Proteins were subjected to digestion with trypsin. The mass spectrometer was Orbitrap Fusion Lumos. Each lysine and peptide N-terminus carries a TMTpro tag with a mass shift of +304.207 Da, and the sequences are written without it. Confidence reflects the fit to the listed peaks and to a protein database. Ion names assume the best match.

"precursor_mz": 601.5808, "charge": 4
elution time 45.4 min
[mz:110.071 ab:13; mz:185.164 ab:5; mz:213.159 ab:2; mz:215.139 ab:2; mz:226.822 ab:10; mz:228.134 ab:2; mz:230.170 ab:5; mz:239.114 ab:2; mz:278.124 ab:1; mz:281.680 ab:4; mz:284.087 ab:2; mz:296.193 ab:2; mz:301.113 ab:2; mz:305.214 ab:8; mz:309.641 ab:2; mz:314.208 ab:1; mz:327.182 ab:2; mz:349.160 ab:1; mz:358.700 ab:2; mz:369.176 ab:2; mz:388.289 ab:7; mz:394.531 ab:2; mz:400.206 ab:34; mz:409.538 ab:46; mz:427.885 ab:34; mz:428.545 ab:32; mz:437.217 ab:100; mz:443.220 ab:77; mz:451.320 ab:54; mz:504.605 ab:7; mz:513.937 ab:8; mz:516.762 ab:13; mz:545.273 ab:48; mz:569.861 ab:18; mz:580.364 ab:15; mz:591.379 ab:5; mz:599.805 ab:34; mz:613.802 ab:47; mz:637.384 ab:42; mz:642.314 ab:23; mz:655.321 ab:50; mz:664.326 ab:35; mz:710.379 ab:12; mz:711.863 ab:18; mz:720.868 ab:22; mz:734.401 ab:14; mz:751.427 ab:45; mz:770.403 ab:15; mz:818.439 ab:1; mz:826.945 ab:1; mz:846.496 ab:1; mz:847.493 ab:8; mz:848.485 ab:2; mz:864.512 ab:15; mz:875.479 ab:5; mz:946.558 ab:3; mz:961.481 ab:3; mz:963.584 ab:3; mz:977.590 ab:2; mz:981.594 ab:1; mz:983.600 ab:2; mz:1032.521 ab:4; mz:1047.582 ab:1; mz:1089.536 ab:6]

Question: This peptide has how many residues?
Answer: 17 residues.

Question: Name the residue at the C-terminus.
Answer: Lysine (K)

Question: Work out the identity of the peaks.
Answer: 443.220 [b10^3+] | 451.320 [y1] | 655.321 [b10-H2O^2+] | 545.273 [b8^2+] | 613.802 [b9^2+] | 409.538 [b9^3+] | 751.427 [y4] | 637.384 [y3] | 664.326 [b10^2+] | 720.868 [b11^2+] | 711.863 [b11-H2O^2+] | 770.403 [b12^2+] | 864.512 [y5] | 580.364 [y2] | 734.401 [y4-NH3] | 516.762 [b7^2+] | 110.071 [imm H] | 710.379 [b4] | 305.214 [intact tag] | 513.937 [b12^3+] | 1089.536 [b8] | 185.164 [LV-CO internal] | 1032.521 [b7] | 281.680 [y2-H2O^2+] | 961.481 [b6] | 963.584 [y6] | 946.558 [y6-NH3] | 213.159 [LV internal] | 215.139 [TL internal] | 301.113 [NGE internal] | 228.134 [IN internal] | 239.114 [HT internal] | 818.439 [b13-NH3^2+] | 846.496 [y5-H2O] | 826.945 [b13^2+] | 314.208 [TLV internal]

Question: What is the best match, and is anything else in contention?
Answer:
- YQGGHNAGHTLVINGEK 99%

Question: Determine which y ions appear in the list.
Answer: y1, y2, y3, y4, y5 and y6.